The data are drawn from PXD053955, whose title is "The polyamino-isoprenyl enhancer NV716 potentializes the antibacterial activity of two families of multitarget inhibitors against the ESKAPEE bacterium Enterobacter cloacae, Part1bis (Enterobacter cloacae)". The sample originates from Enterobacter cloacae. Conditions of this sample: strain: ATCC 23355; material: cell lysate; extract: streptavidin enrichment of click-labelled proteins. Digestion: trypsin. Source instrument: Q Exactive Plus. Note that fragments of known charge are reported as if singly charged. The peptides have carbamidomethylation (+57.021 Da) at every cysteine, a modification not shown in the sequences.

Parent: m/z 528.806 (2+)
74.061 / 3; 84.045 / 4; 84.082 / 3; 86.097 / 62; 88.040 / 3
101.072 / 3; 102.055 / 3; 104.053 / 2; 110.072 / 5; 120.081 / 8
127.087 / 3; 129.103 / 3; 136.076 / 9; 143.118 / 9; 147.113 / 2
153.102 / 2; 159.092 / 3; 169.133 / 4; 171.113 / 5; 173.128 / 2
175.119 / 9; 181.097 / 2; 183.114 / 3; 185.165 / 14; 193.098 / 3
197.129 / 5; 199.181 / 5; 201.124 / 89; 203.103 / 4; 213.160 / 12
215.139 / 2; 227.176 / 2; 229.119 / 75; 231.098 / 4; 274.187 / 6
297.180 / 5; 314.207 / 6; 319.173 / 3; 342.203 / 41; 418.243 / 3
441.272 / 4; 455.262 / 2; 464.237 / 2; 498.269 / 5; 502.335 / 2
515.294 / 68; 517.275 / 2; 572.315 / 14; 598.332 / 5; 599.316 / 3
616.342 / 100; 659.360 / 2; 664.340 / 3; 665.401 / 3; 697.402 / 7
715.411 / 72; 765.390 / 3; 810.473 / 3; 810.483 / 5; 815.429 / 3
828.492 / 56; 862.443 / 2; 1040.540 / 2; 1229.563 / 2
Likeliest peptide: DILVTPVGSR
Assignment confidence: confident
Other possibilities: none found
Mods: none
Elemental formula: C46H81N13O15
Calculated monoisotopic mass: 1055.5975 Da
Matched intensity: 83%
Cleavages seen: 7 of 9
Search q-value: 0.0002
Peak annotations:
74.061	Imm-T
86.097	Imm-L/I
88.040	a1
169.133	int(PV-CO)
175.119	y1
185.165	int(LV-CO)
197.129	int(PV)
199.181	int(IL-CO)
201.124	a2
213.160	int(LV)
227.176	int(IL)
229.119	b2
314.207	a3
319.173	y3
342.203	b3
418.243	y4
441.272	b4
498.269	y5-NH3
515.294	y5
598.332	y6-H2O
599.316	y6-NH3
616.342	y6
697.402	y7-H2O
715.411	y7
810.483	y8-H2O
828.492	y8